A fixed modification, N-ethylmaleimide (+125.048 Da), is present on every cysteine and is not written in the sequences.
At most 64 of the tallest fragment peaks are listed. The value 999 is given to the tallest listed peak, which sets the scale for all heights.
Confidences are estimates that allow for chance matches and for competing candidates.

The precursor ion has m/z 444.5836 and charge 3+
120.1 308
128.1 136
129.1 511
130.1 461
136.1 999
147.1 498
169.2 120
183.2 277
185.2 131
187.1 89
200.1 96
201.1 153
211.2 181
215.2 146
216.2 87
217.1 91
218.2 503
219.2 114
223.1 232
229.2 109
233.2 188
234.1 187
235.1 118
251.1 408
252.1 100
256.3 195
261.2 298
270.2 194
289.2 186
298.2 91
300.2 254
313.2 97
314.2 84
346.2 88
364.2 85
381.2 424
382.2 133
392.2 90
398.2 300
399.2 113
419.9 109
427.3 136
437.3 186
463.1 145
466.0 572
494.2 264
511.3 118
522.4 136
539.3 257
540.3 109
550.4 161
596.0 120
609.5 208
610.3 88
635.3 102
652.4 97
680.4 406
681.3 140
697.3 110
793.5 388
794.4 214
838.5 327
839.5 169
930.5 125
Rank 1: [Acetyl]-VFLHLADIYAK
Confidence: 85%
Competing matches: none close
Monoisotopic mass: 1330.7285 Da
Mass error: +0.3 ppm
Explained intensity: 61%
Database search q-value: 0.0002
From protein: Protein RRP5 homolog (PDCD11, Q14690)
Residues: 1693-1703
Order not fixed by the main ion series: none
Peak assignments:
120.1 308 imm. F
128.1 136 ?
129.1 511 y1-H2O
130.1 461 ?
136.1 999 imm. Y
147.1 498 y1
169.2 120 ?
183.2 277 ?
185.2 131 ?
187.1 89 ?
200.1 96 y2-H2O
201.1 153 y2-NH3
211.2 181 ?
215.2 146 ?
216.2 87 ?
217.1 91 ?
218.2 503 y2
219.2 114 ?
223.1 232 ?
229.2 109 ?
233.2 188 ?
234.1 187 ?
235.1 118 ?
251.1 408 ?
252.1 100 ?
256.3 195 ?
261.2 298 a2
270.2 194 b4++
289.2 186 b2
298.2 91 ?
300.2 254 ?
313.2 97 ?
314.2 84 ?
346.2 88 ?
364.2 85 y3-NH3
381.2 424 y3
382.2 133 y3 isotope
392.2 90 ?
398.2 300 ?
399.2 113 ?
419.9 109 b7++
427.3 136 ?
437.3 186 ?
463.1 145 ?
466.0 572 y8++
494.2 264 y4
511.3 118 a4
522.4 136 y9++
539.3 257 b4
540.3 109 b4 isotope
550.4 161 ?
596.0 120 y10++
609.5 208 y5
610.3 88 y5 isotope
635.3 102 ?
652.4 97 b5
680.4 406 y6
681.3 140 y6 isotope
697.3 110 ?
793.5 388 y7
794.4 214 y7 isotope
838.5 327 b7
839.5 169 b7 isotope
930.5 125 y8

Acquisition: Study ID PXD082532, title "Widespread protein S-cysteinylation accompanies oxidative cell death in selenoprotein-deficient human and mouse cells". The study covers Homo sapiens and Mus musculus. Recorded for this sample: extract: in-gel tryptic digest. The proteins were cleaved with trypsin. Instrument: Orbitrap Fusion Lumos, HCD. Expect fragment mass errors of up to 0.5 m/z.